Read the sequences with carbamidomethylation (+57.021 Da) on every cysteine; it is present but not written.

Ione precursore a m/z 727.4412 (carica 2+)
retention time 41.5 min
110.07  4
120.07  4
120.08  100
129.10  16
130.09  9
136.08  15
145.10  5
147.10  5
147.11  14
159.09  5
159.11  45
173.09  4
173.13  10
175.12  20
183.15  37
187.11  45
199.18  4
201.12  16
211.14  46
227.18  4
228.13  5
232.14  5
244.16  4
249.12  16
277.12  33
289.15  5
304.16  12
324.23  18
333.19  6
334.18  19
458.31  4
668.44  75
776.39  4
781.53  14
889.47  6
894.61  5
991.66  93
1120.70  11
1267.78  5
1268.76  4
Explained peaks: imm. F at 120.08, a2 at 159.11, y1 at 175.12, int(PL-28) at 183.15, b2 at 187.11, int(LL-28) at 199.18, int(PL) at 211.14, int(LL) at 227.18, y2 at 232.14, int(FE-28) at 249.12, int(FE) at 277.12, int(PLL) at 324.23, b3 at 334.18, y4 at 458.31, y6 at 668.44, y7 at 781.53, y8 at 894.61, y9 at 991.66, y10 at 1120.70, y11 at 1267.78
Putative IDs: {"SVFEPLLPLILGR": 0.99}
PTMs: none; Chemical formula: C70H116N16O17; Monoisotopic mass: 1452.8704 Da; Intensity explained: 80%; Bonds covered: 9 of 12

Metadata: Proteins were subjected to digestion with trypsin. Instrument: Q Exactive.